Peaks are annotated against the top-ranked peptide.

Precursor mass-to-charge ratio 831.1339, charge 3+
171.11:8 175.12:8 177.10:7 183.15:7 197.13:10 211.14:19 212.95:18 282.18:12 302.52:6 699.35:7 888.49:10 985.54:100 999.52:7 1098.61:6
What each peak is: 175.12 is y(1) +R; 888.49 is y(9); 985.54 is y(10) +P; 1098.61 is y(11) +L; 171.11 is b(2) +AV; 999.52 is b(11); 183.15 is int PL-CO; 197.13 is int VP; 211.14 is int PL; 282.18 is int PLA
Ranking:
* AVSEAIANSGVPLAILPSGTGNLLAR (weak, 60%)
Observed mass: 2490.380 Da

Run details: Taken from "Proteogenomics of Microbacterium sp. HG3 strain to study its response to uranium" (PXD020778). The analysed material came from Microbacterium sp. Proteins were subjected to digestion with trypsin. These spectra were measured on Q Exactive HF.